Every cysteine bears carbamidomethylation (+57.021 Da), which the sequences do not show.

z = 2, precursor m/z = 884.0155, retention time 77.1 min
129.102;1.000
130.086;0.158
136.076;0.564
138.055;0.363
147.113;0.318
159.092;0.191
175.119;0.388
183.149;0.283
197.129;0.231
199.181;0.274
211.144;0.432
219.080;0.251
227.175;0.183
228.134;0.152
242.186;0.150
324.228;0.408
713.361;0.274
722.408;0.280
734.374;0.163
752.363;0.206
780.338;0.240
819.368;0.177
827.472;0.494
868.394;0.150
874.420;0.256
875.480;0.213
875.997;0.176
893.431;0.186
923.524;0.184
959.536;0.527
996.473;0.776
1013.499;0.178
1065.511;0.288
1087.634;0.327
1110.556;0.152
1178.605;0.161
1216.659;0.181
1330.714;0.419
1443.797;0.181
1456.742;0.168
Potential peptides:
1) LPIINEKGELVALMAR: very high, 99%
Modified residues: none | Intensity explained: 32% | Bond coverage: 7 of 15 | Protein match: Inosine-5'-monophosphate dehydrogenase (A0A7M7T9R4) | Residues: 215-230 | Species: Nasonia vitripennis | Observed mass: 1766.016 Da | Stretches of unproven order: N5-E6, G8-A15
Ion assignments: {"y9": 959.536, "y15^2+": 827.472, "b2": 211.144, "y12": 1330.714, "b3": 324.228, "y1": 175.119, "y10": 1087.634, "a2": 183.149, "y13^2+": 722.408, "y13": 1443.797}

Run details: The biological source of the sample is Nasonia vitripennis. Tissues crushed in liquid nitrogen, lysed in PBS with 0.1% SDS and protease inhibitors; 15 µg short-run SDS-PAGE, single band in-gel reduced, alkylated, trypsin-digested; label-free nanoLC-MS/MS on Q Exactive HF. The digest was prepared with trypsin. The instrument used was Q Exactive HF.